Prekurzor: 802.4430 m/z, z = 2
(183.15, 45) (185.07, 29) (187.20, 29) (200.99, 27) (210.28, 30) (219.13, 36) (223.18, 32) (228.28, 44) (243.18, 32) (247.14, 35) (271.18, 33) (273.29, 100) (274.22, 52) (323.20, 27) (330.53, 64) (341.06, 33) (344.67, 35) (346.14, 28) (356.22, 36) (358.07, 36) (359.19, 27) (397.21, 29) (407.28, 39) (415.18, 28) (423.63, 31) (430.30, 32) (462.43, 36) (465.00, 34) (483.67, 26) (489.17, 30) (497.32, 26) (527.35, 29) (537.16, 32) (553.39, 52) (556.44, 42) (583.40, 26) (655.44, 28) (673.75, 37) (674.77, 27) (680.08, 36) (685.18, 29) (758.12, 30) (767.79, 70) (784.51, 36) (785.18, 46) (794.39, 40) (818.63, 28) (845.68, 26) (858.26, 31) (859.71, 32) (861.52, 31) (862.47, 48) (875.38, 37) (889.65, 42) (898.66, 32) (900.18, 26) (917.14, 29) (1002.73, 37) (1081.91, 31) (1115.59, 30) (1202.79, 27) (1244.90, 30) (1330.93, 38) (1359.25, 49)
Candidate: RVDNAVYALINEVK, 0.99
Modified residues: none; Formula: C71H118N20O22; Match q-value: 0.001; Protein: Membrane lipoprotein (DR_2070, Q9RSQ4); Location: 311-324; Organism: Deinococcus radiodurans; Order taken from the database: R1-A5, N11-K14
Annotated peaks: 228.28 is a2+ or y2-H2O+, 489.17 is y4+, 556.44 is b5+, 655.44 is b6+, 794.39 is p-NH3++, 818.63 is b7+, 889.65 is b8+, 1002.73 is b9+, 1115.59 is b10+

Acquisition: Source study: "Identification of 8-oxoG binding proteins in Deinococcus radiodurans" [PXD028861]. This one is from Deinococcus radiodurans R1 = ATCC 13939 = DSM 20539. The sample: strain: R1 (ATCC 13939); material: whole-cell lysate; genotype: wild type; treatment: 8-oxoG-modified RNA bait; medium: TGY; time: harvested at OD600 0.8; extract: RNA affinity pull-down eluate. Digestion: trypsin. Acquired with HCD fragmentation. Fragment m/z values are accurate only to about 0.5.